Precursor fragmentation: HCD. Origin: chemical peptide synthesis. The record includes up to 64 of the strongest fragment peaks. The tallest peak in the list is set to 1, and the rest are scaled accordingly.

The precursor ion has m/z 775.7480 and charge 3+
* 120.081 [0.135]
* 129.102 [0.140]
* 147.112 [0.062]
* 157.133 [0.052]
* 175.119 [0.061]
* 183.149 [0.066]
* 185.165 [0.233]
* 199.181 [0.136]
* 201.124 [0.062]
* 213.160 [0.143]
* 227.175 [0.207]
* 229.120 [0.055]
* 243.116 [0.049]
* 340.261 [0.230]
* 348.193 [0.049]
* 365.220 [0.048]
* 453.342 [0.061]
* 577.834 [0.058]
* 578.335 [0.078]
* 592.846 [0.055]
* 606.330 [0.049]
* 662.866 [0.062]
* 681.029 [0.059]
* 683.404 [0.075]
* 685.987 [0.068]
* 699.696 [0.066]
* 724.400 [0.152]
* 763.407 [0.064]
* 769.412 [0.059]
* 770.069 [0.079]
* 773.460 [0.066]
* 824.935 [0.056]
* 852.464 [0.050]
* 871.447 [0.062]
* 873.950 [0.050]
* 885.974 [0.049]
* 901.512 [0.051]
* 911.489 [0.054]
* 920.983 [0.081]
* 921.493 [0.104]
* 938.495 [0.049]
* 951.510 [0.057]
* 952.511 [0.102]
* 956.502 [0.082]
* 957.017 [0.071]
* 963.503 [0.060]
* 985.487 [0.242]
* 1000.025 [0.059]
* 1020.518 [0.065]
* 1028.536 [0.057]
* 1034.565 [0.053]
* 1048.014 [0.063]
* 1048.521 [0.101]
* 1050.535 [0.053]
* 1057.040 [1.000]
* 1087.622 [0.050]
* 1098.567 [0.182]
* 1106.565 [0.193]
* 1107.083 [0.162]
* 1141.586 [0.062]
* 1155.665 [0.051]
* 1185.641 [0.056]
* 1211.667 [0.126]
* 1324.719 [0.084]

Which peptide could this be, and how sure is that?
IVGGSAAGRGEWPWQVSLWLR - secure, 99%

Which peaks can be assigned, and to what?
y1 = 175.119, a2 = 185.165, b2 = 213.160, p-NH3(3+) = 770.069, y6 = 773.460, y7 = 901.512, y15(2+) = 920.983, y15(2+) iso1 = 921.493, y16(2+) = 956.502, y17(2+) = 1000.025, y18(2+) = 1028.536, y19-H2O(2+) = 1048.014, y19-NH3(2+) = 1048.521, y19(2+) = 1057.040, y8 = 1087.622, y20(2+) = 1106.565, b12 = 1141.586